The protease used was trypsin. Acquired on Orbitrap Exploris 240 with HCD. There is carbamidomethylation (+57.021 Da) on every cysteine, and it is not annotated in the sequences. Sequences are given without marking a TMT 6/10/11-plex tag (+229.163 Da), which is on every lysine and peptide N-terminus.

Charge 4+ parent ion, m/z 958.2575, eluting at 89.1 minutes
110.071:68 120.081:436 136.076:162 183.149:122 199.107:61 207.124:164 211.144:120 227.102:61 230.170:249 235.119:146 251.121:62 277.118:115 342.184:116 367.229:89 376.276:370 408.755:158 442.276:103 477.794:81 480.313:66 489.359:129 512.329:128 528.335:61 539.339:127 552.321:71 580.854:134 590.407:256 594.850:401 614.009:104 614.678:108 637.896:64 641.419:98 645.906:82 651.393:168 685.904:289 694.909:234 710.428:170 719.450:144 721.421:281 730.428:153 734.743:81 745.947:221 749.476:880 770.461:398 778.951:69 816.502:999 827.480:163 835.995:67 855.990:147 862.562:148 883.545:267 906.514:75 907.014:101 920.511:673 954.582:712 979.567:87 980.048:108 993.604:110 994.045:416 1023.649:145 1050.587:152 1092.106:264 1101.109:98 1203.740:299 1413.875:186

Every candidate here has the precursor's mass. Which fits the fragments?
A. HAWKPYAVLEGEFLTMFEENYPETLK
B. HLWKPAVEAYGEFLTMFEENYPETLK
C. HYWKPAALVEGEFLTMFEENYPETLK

B, which is HLWKPAVEAYGEFLTMFEENYPETLK. Matches among the b and y ions: 15 for A, 21 for B and 15 for C.

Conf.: 0.99
Annotated peaks: [(110.071, "Imm-H"), (120.081, "Imm-F"), (136.076, "Imm-Y"), (199.107, "internal-PE-CO"), (227.102, "internal-PE"), (230.170, "whole tag"), (277.118, "internal-EF"), (367.229, "b1"), (376.276, "y1"), (408.755, "y5++"), (480.313, "b2"), (489.359, "y2"), (512.329, "b4++"), (590.407, "y3"), (614.009, "b12+++"), (645.906, "b7++"), (710.428, "b8++"), (719.450, "y4"), (745.947, "b9++"), (816.502, "y5"), (827.480, "b10++"), (855.990, "b11++"), (920.511, "b12++"), (979.567, "y6"), (994.045, "b13++"), (1023.649, "b4"), (1050.587, "b14++"), (1092.106, "b15-H2O++"), (1101.109, "b15++")]
Probable second peptide in the scan: ANLLEIAPHLSAPLPIMLPLYK [z=3] - b3 528.335, y2 539.339, b4 641.419, y4 749.476, b5 770.461, y5 862.562, b6 883.545, b7 954.582, y6 993.604, y8 1203.740, y10 1413.875